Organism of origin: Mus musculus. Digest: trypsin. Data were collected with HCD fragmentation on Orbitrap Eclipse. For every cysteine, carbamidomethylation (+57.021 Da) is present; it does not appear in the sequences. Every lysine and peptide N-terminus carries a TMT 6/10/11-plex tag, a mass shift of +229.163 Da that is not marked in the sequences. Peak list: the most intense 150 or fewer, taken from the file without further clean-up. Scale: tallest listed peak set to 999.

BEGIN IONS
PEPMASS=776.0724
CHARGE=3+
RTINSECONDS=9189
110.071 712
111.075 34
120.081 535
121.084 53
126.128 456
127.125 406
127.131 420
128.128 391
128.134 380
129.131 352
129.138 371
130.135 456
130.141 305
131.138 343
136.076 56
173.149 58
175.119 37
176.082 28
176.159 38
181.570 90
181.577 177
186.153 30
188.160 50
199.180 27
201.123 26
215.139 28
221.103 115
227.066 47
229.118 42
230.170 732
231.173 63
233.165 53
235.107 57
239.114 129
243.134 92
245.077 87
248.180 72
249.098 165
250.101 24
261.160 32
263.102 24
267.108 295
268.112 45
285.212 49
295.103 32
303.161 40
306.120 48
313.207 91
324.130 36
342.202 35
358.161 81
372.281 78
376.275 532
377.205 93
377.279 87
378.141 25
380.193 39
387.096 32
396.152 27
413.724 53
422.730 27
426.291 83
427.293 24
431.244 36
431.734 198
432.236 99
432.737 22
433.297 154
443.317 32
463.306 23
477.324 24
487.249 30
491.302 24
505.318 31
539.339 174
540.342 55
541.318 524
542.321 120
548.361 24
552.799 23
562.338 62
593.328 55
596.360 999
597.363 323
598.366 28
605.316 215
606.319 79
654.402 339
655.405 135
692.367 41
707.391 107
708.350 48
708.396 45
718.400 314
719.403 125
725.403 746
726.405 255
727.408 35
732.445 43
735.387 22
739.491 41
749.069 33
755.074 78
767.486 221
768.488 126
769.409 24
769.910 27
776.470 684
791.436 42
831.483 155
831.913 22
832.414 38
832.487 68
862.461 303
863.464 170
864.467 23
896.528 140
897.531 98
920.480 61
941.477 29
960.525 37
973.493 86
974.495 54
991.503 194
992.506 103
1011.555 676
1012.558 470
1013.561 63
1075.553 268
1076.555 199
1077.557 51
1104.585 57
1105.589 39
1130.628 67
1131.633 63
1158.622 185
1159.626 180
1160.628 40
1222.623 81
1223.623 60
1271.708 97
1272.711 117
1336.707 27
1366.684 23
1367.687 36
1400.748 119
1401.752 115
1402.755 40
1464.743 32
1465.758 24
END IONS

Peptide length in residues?
15 residues.

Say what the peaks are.
y1 +K	376.275
y2 +Y	539.339
y3 +G	596.360
y4 +E	725.403
y5 +H	862.461
y5 2+	431.734
y6 +E	991.503
y7 +L	1104.585
y7 2+	552.799
y9 +DF	1366.684
b1 +M[Oxidation]	377.205
b3 +LD	605.316
b4 +L	718.400
b5 +L	831.483
b6 +E	960.525
b7 +D	1075.553
b8 +F	1222.623
b10 +LE	1464.743
y4-H2O	707.391
y5-H2O 2+	422.730
y6-H2O	973.493
y6-H2O 2+	487.249
b2-CH4SO	426.291
b3-CH4SO	541.318
b4-CH4SO	654.402
b5-CH4SO	767.486
b6-CH4SO	896.528
b7-CH4SO	1011.555
b8-CH4SO	1158.622
b9-CH4SO	1271.708
b10-CH4SO	1400.748
int LD-CO	201.123
int LE-CO	215.139
int ED-H2O	227.066
int LD	229.118
int FL-CO	233.165
int DF-CO	235.107
int EH-CO	239.114
int LE	243.134
int ED	245.077
int EH-H2O	249.098
int FL	261.160
int DF	263.102
int EH	267.108
int HEG-H2O	306.120
int HEG	324.130
int LDL	342.202
int LED	358.161
int EHE-H2O	378.141
int LEH	380.193
int EHE	396.152
imm H	110.071
imm F	120.081
imm Y	136.076
cleaved tag	230.170
tag reporter	126.128
tag reporter	127.125
tag reporter	127.131
tag reporter	128.128
tag reporter	128.134
tag reporter	129.131
tag reporter	129.138
tag reporter	130.135
tag reporter	130.141
tag reporter	131.138
imm H 13C	111.075
imm F 13C	121.084
cleaved tag 13C	231.173
int EH-H2O 13C	250.101
int EH 13C	268.112
y1 13C	377.279
b2-CH4SO 13C	427.293
y5 2+ 13C	432.236
y5 2+ 13C2	432.737
y2 13C	540.342
b3-CH4SO 13C	542.321
y3 13C	597.363
y3 13C2	598.366
b3 13C	606.319
b4-CH4SO 13C	655.405
y4-H2O 13C	708.396
b4 13C	719.403
y4 13C	726.405
y4 13C2	727.408
b5-CH4SO 13C	768.488
b5 13C	832.487
y5 13C	863.464
y5 13C2	864.467
b6-CH4SO 13C	897.531
y6-H2O 13C	974.495
y6 13C	992.506
b7-CH4SO 13C	1012.558
b7-CH4SO 13C2	1013.561
b7 13C	1076.555
b7 13C2	1077.557
y7 13C	1105.589
b8-CH4SO 13C	1159.626
b8-CH4SO 13C2	1160.628
b8 13C	1223.623
b9-CH4SO 13C	1272.711
y9 13C	1367.687
b10-CH4SO 13C	1401.752
b10-CH4SO 13C2	1402.755
b10 13C	1465.758

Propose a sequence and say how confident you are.
M[Oxidation]LDLLEDFLEHEGYK (confidence 99%)

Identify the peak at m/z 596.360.
m/z 596.360 is labelled y3, which refers to the last 3 residues (GYK), charge 1+.

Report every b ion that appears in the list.
b1, b3, b4, b5, b6, b7, b8 and b10.